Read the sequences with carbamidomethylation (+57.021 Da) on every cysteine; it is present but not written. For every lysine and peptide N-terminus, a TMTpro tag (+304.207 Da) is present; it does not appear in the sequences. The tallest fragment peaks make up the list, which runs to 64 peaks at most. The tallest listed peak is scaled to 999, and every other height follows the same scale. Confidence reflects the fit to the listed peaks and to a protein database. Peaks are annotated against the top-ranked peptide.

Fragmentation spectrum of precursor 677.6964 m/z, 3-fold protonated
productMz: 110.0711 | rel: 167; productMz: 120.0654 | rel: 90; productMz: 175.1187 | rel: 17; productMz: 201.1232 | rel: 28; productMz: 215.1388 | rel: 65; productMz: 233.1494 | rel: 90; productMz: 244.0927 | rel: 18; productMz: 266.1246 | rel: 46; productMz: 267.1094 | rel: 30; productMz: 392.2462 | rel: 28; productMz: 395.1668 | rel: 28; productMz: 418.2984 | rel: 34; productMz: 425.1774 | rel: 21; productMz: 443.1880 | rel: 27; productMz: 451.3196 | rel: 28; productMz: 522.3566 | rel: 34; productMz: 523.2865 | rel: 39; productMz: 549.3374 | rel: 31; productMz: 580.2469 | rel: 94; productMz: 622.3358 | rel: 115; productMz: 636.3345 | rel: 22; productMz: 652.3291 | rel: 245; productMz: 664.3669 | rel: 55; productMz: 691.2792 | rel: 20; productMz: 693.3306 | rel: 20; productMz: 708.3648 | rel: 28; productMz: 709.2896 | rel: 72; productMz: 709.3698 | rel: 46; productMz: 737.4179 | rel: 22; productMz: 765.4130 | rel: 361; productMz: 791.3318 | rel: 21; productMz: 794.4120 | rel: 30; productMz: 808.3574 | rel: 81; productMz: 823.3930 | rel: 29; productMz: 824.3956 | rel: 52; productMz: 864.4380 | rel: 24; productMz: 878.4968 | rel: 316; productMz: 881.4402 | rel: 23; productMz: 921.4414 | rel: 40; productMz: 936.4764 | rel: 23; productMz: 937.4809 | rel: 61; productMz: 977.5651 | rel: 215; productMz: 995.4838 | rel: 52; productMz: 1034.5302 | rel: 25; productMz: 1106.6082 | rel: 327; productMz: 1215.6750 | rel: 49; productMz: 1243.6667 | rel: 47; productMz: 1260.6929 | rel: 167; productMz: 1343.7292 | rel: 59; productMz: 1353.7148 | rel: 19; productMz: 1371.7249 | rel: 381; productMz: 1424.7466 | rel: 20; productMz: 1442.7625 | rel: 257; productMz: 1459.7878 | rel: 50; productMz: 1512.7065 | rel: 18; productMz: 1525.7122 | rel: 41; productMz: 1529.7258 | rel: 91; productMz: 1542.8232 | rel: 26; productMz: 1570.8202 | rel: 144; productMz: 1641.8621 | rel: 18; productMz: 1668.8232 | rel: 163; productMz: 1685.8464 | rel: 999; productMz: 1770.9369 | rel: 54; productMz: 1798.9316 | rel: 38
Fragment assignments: 120.0654 y1 | 233.1494 y2 | 392.2462 b1 | 523.2865 b2 | 652.3291 b3 | 765.4130 b4 | 878.4968 b5 | 977.5651 b6 | 1106.6082 b7 | 1243.6667 b8 | 622.3358 b8++ | 1371.7249 b9 | 1442.7625 b10 | 1570.8202 b11 | 1685.8464 b12 | 1798.9316 b13 | 215.1388 y2-H2O | 1353.7148 b9-H2O | 1424.7466 b10-H2O | 1668.8232 b12-NH3 | 737.4179 a4 | 1215.6750 a8 | 1343.7292 a9 | 1542.8232 a11 | 1770.9369 a13 | 244.0927 internal QD | 266.1246 internal HQ | 267.1094 internal EH | 395.1668 internal EHQ | 443.1880 internal QAQD | 110.0711 H immonium
Shortlist:
* SMELLVEHQAQDILT, almost certain, 99%
Modifications: only the fixed ones
Formula: C82[13C]7H148N20[15N]2O29S
Error: -0.3 ppm
Bond coverage: 14 of 14
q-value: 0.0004
Protein: 26S proteasome non-ATPase regulatory subunit 13 (Psmd13, B0BN93)
Species: Rattus norvegicus
Neutral mass: 2030.067 Da

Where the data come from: The analysed material came from Rattus norvegicus. Digestion enzyme: trypsin. The data come from Q Exactive HF.